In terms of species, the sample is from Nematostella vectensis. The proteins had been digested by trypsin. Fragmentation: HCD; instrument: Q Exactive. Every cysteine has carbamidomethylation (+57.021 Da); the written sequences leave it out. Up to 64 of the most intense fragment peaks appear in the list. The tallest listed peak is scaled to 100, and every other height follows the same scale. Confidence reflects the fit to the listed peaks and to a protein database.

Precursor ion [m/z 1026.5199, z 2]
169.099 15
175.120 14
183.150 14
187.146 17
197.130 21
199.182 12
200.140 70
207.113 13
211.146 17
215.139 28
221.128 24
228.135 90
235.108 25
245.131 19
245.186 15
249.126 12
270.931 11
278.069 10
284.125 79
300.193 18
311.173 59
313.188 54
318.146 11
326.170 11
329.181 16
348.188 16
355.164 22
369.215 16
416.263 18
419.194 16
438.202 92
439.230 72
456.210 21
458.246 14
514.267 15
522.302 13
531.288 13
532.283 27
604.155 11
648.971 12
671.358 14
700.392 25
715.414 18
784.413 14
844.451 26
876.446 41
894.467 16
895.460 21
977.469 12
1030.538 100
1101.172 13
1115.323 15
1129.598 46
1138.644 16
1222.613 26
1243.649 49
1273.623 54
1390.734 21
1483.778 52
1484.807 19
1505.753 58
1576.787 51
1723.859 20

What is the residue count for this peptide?
The peptide is 17 residues long.

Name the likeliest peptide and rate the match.
1. NLTFADFNVWEALDQLR, 0.99

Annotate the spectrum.
y1: 175.120
a2: 200.140
b2: 228.135
b3-H2O: 311.173
b3: 329.181
y3: 416.263
b4-H2O: 458.246
y4-NH3: 514.267
y4: 531.288
y6: 715.414
y7: 844.451
y8: 1030.538
y9: 1129.598
y10: 1243.649
y11: 1390.734
y12: 1505.753
y13: 1576.787
y14: 1723.859

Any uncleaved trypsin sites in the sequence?
No missed cleavages.

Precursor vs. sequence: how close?
m/z (calc) = 1026.5129; error = +6.8 ppm.